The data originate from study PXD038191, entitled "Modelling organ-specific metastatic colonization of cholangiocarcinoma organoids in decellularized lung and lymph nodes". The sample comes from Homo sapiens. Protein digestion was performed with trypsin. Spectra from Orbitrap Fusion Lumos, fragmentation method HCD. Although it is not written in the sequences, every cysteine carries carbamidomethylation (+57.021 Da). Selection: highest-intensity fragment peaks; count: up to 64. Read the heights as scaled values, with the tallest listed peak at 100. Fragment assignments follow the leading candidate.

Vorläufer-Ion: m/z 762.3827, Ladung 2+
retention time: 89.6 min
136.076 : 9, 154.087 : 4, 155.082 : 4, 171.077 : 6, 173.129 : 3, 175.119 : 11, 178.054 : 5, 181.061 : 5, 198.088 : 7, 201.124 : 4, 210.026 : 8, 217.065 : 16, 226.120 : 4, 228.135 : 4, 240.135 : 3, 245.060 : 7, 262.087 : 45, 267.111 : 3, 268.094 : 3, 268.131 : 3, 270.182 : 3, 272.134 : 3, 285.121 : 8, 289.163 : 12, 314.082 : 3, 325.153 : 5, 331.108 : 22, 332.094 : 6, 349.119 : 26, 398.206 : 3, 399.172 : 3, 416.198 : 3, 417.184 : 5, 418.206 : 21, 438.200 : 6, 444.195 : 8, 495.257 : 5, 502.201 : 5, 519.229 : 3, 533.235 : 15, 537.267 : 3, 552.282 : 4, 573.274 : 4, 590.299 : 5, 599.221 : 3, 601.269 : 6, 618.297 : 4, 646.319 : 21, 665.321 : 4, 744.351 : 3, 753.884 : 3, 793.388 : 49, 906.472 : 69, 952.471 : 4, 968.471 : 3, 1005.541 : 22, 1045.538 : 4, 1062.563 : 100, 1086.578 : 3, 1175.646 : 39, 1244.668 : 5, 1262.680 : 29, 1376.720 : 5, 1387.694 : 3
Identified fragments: {"y1 +R": 175.12, "y2 +N": 289.16, "y3 +E": 418.21, "y4 +D": 533.24, "y5 +L": 646.32, "y6 +F": 793.39, "y7 +L": 906.47, "y8 +V": 1005.54, "y9 +G": 1062.56, "y10 +L": 1175.65, "y11 +S": 1262.68, "y12 +N": 1376.72, "b2 +M(ox)N": 262.09, "b3 +S": 349.12, "b5 +LG": 519.23, "b6 +V": 618.30, "y2-NH3": 272.13, "y9-NH3": 1045.54, "y11-H2O": 1244.67, "b2-CH4SO": 198.09, "b2-NH3": 245.06, "b3-CH4SO": 285.12, "b3-H2O": 331.11, "b3-NH3": 332.09, "b4-CH4SO": 398.21, "b4-H2O": 444.20, "b5-NH3": 502.20, "b6-NH3": 601.27, "a6": 590.30, "int(SL-CO)": 173.13, "int(SL)": 201.12, "int(LGV)": 270.18}
Possible sequences:
1. M(ox)NSLGVLFLDENR, probability 99%
PTMs: oxidation on M1
Monoisotopic mass: 1522.7450 Da
Explained intensity: 80%
Bond coverage: 12 of 12
Protein: Growth/differentiation factor 10 (GDF10, P55107)
Position in protein: 448-460
Stretches of unproven order: none